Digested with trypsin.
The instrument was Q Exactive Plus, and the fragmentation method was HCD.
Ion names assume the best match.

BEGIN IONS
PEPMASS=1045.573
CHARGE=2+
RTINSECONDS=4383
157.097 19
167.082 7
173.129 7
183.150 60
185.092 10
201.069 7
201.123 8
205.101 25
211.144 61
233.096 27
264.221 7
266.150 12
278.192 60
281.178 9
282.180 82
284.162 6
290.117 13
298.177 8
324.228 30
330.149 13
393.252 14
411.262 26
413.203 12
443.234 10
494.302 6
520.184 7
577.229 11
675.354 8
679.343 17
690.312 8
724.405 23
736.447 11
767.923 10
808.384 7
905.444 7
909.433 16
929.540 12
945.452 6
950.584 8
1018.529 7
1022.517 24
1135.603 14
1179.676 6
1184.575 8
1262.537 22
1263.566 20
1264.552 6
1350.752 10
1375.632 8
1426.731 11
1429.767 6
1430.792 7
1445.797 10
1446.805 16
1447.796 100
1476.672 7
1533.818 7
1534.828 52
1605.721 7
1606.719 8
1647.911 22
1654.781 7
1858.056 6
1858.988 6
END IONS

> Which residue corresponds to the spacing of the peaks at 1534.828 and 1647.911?
Gap of 113.083 observed, consistent with residue mass 113.084 for leucine or isoleucine (L/I).

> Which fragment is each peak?
264.221 (y2 +LK[+4.0251]) | 736.447 (y6) | 950.584 (y8 +TL) | 1179.676 (y10 +TQ) | 1350.752 (y12 +GN) | 1447.796 (y13 +P) | 724.405 (y13++) | 1534.828 (y14 +S) | 767.923 (y14++) | 1647.911 (y15 +L) | 1858.056 (y17 +PI) | 929.540 (y17++) | 233.096 (b2 +TM) | 330.149 (b3 +P) | 443.234 (b4 +I) | 1429.767 (y13-H2O) | 1430.792 (y13-NH3) | 205.101 (a2) | 298.177 (internal LSP) | 324.228 (internal PIL) | 411.262 (internal PILS)

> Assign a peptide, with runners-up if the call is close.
{"TMPILSPGNTQTLTELELK[+4.0251]": 0.99}

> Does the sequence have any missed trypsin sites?
Zero missed sites.

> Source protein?
Nuclear pore complex protein Nup85 (NUP85, Q9BW27), residues 239 to 257.